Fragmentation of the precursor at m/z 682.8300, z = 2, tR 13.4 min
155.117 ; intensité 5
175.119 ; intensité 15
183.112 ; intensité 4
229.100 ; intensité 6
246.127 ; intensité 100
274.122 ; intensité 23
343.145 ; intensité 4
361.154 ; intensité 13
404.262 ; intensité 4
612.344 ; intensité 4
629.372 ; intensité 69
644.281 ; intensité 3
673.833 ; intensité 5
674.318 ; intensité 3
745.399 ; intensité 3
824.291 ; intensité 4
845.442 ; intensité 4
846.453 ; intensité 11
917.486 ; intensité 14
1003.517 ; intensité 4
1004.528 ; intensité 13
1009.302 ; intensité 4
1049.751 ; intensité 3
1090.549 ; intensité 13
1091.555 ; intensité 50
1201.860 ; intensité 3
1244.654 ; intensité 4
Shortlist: {"C(cam)LSSATDPQTKR with an M+1 precursor": "90%"}
Elemental formula: C54H94N18O21S | Explained intensity: 81% | Protein's organism: Homo sapiens | Neutral mass: 1363.645 Da (M+1 peak)
Ions assigned:
y1: 175.119
a2: 246.127
b2: 274.122
b3-H2O: 343.145
b3: 361.154
y3: 404.262
y5-NH3: 612.344
y5: 629.372
y7: 845.442
y9: 1003.517
y9 13C: 1004.528
y10: 1090.549
y10 13C: 1091.555

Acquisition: organism=Homo sapiens. The peptides result from digestion with trypsin. The technique used to fragment the peptides was HCD.